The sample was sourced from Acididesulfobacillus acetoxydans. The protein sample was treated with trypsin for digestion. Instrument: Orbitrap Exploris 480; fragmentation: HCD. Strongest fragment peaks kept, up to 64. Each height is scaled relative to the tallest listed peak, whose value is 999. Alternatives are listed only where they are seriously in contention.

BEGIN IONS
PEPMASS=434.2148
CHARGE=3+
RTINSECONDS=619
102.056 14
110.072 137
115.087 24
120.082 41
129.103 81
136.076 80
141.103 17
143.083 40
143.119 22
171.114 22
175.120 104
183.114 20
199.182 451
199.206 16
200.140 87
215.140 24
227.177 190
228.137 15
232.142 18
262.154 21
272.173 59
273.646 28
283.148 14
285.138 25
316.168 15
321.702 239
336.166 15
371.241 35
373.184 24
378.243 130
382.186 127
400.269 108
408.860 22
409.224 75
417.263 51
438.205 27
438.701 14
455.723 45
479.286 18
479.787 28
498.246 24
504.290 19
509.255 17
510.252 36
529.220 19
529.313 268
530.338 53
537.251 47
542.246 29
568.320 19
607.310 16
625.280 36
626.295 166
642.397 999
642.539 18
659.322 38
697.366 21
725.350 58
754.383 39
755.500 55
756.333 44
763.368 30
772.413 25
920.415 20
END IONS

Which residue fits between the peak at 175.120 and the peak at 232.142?
The peaks are 57.022 apart, matching glycine (G) with residue mass 57.021.

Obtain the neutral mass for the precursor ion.
M = (m/z − 1.00728) × 3 = 1299.623 Da.

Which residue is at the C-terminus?
It is arginine (R).

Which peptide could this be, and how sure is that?
NLYFHGAHEGR
Confidence in the match: 0.99

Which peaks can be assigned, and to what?
y6 626.295, immonium H 110.072, y7 2+ 382.186, y1 175.120, a2 200.140, immonium Y 136.076, y9 2+ 537.251, y8 2+ 455.723, immonium F 120.082, y7 763.368, y5 2+ 285.138, y4 498.246, b3-H2O 373.184, y2 232.142, b2 228.137, immonium E 102.056

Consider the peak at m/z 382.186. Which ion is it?
m/z 382.186 is due to y7 2+, that is, the last 7 residues (HGAHEGR), charge 2+.

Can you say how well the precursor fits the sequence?
A theoretical m/z of 434.2109 puts the error at +9.0 ppm.

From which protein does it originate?
Pyridoxamine 5'-phosphate oxidase (DEACI_1155, A0A8S0WWX2), residues 51 to 61.

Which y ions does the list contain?
y1, y2, y4, y5, y6, y7, y8 and y9.